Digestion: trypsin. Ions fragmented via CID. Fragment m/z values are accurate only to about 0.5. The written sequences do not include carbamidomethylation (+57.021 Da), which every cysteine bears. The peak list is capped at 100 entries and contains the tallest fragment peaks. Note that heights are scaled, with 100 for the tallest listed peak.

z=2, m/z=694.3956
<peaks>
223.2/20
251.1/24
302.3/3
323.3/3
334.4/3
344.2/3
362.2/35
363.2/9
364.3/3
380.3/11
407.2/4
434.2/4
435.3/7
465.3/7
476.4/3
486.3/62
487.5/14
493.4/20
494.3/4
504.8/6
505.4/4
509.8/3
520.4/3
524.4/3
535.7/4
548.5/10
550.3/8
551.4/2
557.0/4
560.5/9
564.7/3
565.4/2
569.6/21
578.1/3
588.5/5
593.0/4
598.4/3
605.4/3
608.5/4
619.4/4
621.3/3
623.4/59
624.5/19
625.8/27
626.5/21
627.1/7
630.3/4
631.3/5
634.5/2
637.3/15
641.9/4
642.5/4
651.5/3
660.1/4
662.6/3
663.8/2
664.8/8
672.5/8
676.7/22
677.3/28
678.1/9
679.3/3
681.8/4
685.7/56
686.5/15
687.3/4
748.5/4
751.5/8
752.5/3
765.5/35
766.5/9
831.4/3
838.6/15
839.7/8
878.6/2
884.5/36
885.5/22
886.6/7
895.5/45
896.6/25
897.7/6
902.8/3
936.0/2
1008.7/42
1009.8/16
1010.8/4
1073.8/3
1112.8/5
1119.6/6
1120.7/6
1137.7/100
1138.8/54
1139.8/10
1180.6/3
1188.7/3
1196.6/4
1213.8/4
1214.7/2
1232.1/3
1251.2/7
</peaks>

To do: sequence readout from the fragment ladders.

The neutral mass calculated from the precursor m/z 694.3956 and charge 2+ is 1386.777 Da.

y series, C-terminal residue first, counted from water plus a proton (19.018):
y? 486.3: +467.3 = a gap (residues unknown)
y? 623.4: +137.1 = H
y? 751.5: +128.1 = K/Q
y? 838.6: +87.1 = S
y? 895.5: +56.9 = G
y? 1008.7: +113.2 = L/I
y? 1137.7: +129.0 = E
Last y ion to whole peptide (MH+): 250.1 = possibly H + L/I, or S + Y (order not shown)

b ions read from the N-terminal end; the starting point is a proton (1.007):
b2 251.1: +250.1 = possibly H + L/I, or S + Y (order not shown)
b3 380.3: +129.2 = E
b4 493.4: +113.1 = L/I
b5 550.3: +56.9 = G
b6 637.3: +87.0 = S
b7 765.5: +128.2 = K/Q
b? 1112.8: +347.3 = a gap (residues unknown)
b? 1213.8: +101.0 = T
Taking water and the last b ion from MH+ leaves 156.0 = R

Joining the ladders at b 1112.8 and y 486.3: 210.3 = possibly L/I + P (order not shown)

These steps get as far as [250.1 Da]ELGS(K/Q)H[210.3 Da]TR, leaving the gaps open. I and L are not distinguished.

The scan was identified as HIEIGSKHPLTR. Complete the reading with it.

250.1 = HI (calculated 250.143)
210.3 = PL (calculated 210.137)
Whole peptide: calculated 1386.773 Da, measured 1386.777.

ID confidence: secure
Assigned peaks: 1137.7 -> y10+ | 486.3 -> y4+ | 623.4 -> y5+ | 685.7 -> parent-H2O++ | 1138.8 -> y10+ 13C | 895.5 -> y8+ | 1008.7 -> y9+ | 884.5 -> b8-H2O+ | 362.2 -> b3-H2O+ | 765.5 -> b7+ | 625.8 -> y11++ | 896.6 -> y8+ 13C | 251.1 -> b2+ | 569.6 -> y10++ | 493.4 -> b4+ | 223.2 -> a2+ | 624.5 -> y5+ 13C | 1009.8 -> y9+ 13C | 838.6 -> y7+ | 637.3 -> b6+ | 487.5 -> y4+ 13C | 380.3 -> b3+ | 766.5 -> b7+ 13C | 363.2 -> b3-H2O+ 13C | 560.5 -> y10-H2O++ | 839.7 -> y7+ 13C | 550.3 -> b5+ | 751.5 -> y6+ | 465.3 -> a4+ | 1120.7 -> y10-NH3+ | 1119.6 -> y10-H2O+ | 1112.8 -> b10+ | 494.3 -> b4+ 13C | 748.5 -> b7-NH3+ | 619.4 -> b6-H2O+ | 1213.8 -> b11+ | 1196.6 -> b11-NH3+ | 752.5 -> y6+ 13C | 605.4 -> y5-H2O+ | 1214.7 -> b11+ 13C | 878.6 -> y8-NH3+ | 551.4 -> b5+ 13C